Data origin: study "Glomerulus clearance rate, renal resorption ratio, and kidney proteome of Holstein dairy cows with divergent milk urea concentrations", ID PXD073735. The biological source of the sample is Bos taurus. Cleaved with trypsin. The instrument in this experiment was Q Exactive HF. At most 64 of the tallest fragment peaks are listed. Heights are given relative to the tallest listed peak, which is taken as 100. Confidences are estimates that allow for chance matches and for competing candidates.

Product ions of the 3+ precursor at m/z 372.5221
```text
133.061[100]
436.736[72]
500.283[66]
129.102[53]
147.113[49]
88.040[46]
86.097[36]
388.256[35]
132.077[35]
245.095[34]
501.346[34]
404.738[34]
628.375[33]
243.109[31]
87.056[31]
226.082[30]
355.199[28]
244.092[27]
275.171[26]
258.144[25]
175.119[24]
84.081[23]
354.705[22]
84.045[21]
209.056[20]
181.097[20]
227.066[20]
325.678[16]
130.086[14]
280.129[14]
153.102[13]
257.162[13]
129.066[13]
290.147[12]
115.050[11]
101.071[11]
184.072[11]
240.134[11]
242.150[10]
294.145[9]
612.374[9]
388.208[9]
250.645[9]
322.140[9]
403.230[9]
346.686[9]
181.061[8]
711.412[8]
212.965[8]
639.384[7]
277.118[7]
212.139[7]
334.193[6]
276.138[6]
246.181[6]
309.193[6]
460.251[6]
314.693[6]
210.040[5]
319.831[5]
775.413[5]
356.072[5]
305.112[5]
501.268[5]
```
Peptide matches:
1. DQPM(ox)KPLDR | 0.99
Modified residues: oxidation on M4
Formula: C46H78N14O16S
Theoretical neutral mass: 1114.5441 Da
Error: +0.3 ppm
Bond coverage: 7 of 8
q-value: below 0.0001
Order taken from the database: D1-Q2
Peak labels: 175.12 y1; 290.15 y2; 403.23 y3; 500.28 y4; 250.65 y4^2; 628.38 y5; 314.69 y5^2; 775.41 y6; 388.21 y6^2; 436.74 y7^2; 244.09 b2; 711.41 y6-64; 404.74 y7-64^2; 226.08 b2-18; 227.07 b2-17; 88.04 a1; 84.05 imm Q-17; 84.08 imm K-17; 86.10 imm L/I; 101.07 imm Q